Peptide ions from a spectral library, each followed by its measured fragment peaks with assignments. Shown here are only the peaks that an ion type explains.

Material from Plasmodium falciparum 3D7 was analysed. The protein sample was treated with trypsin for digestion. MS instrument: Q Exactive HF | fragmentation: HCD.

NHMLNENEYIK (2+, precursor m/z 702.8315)
252.108;100.0 [b2]
235.082;83.7 [b2-NH3]
136.075;69.5 [immonium Y]
110.071;54.6 [immonium H]
147.112;47.2 [y1]
129.102;34.8 [y1-H2O]
130.086;32.5 [y1-NH3]
383.148;31.6 [b3]
260.196;18.2 [y2]
244.092;17.7 [internal-NE]
366.121;15.3 [b3-NH3]
1153.556;14.1 [y9]
982.396;12.9 [b8]
1022.509;12.5 [y8]
423.259;12.5 [y3]
102.055;12.1 [immonium E]
739.317;10.7 [b6]
224.114;10.2 [a2]
496.228;9.5 [b4]
909.421;8.1 [y7]
407.156;8.0 [internal-NEY]
965.388;7.8 [b8-NH3]
365.137;7.4 [b3-H2O]
853.355;7.4 [b7]
269.107;7.3 [internal-HM]
226.080;7.1 [internal-NE-H2O]
666.344;5.9 [y5]
610.278;4.8 [b5]
722.294;4.7 [b6-NH3]
479.206;4.5 [b4-NH3]
104.053;4.0 [immonium M]
836.339;3.9 [b7-NH3]
Match confidence: 0.99

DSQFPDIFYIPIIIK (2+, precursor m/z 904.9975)
583.419;100.0 [y5]
313.114;67.8 [b3-H2O]
324.227;67.5 [internal-IPI]
326.171;51.9 [internal-PDI]
636.305;40.7 [internal-PDIFY]
331.124;39.9 [b3]
473.239;32.1 [internal-FPDI]
185.057;31.6 [b2-H2O]
260.197;27.5 [y2]
373.280;23.0 [y3]
147.113;22.6 [y1]
437.311;21.3 [internal-IPII]
749.390;17.3 [internal-PDIFYI]
478.194;16.3 [b4]
175.072;14.9 [a2]
859.558;14.0 [y7]
129.102;13.8 [y1-H2O]
136.076;13.5 [immonium Y]
203.067;13.4 [b2]
424.221;9.6 [internal-IFY]
360.155;9.5 [internal-FPD]
130.086;9.1 [y1-NH3]
539.250;8.0 [internal-DIFY]
1006.627;7.8 [y8]
376.190;7.7 [internal-DIF]
Match confidence: 0.99

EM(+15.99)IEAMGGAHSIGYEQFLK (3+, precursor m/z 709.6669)
259.074;100.0 [b2-H2O]
147.113;35.4 [y1]
213.087;33.0 [b2-CH4SO]
1084.571;29.1 [y9]
277.085;27.2 [b2]
884.444;23.9 [y7]
260.196;23.1 [y2]
372.156;17.0 [b3-H2O]
314.172;14.6 [internal-IEA]
407.265;12.3 [y3]
997.538;10.5 [y8]
664.367;10.2 [y5]
1221.622;9.6 [y10]
611.318;8.8 [y10++]
Match confidence: 0.99

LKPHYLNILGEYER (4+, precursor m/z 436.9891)
136.076;100.0 [immonium Y]
653.289;91.3 [y5]
175.119;72.5 [y1]
467.226;40.8 [y3]
625.308;26.2 [internal-PHYLN]
158.093;18.5 [y1-NH3]
434.246;14.0 [b7++ 13C]
866.486;13.4 [b7]
433.746;13.1 [b7++]
398.183;11.1 [internal-PHY]
304.161;10.4 [y2]
738.392;10.2 [internal-PHYLNI]
391.197;9.2 [internal-YLN]
476.293;8.5 [b4]
287.135;8.0 [y2-NH3]
635.274;7.4 [y5-H2O]
596.264;6.9 [y4]
450.199;6.7 [y3-NH3]
Match confidence: 0.98

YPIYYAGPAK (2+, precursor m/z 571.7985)
136.076;100.0 [immonium Y]
86.097;70.1 [immonium L/I]
769.388;53.4 [y7]
372.224;44.9 [y4]
129.102;33.3 [y1-H2O]
315.203;30.8 [y3]
443.261;29.9 [y5]
606.323;25.8 [y6]
84.081;25.1 [immonium K-NH3]
233.129;23.5 [a2]
147.113;23.4 [y1]
261.123;19.9 [b2]
882.475;16.6 [y8]
130.086;16.3 [y1-NH3]
374.207;13.0 [b3]
226.119;12.1 [internal-AGP]
297.155;5.5 [internal-AGPA]
218.150;4.9 [y2]
Match confidence: 0.99

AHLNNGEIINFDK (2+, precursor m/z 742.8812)
209.104;100.0 [b2]
110.072;34.1 [immonium H]
120.081;31.3 [immonium F]
129.102;30.6 [y1-H2O]
147.113;29.6 [y1]
181.109;22.8 [a2]
523.252;22.7 [y4]
228.134;21.2 [internal-LN]
322.187;19.5 [b3]
130.086;14.9 [y1-NH3]
262.143;14.7 [y2]
409.208;12.2 [y3]
636.335;11.7 [y5]
849.413;10.7 [b8]
200.139;10.0 [internal-LN-CO]
736.339;10.0 [b7]
415.159;8.6 [internal-NNGE]
251.152;7.5 [internal-HL]
223.155;7.5 [internal-HL-CO]
1163.575;6.5 [y10]
229.094;6.0 [internal-NN]
304.178;6.0 [b3-H2O]
749.418;5.3 [y6]
286.113;4.7 [internal-NNG]
199.181;4.6 [internal-II-CO]
341.220;4.5 [internal-IIN]
506.227;4.4 [y4-NH3]
172.072;4.2 [internal-NG]
227.176;4.2 [internal-II]
719.307;4.0 [b7-NH3]
Match confidence: 0.99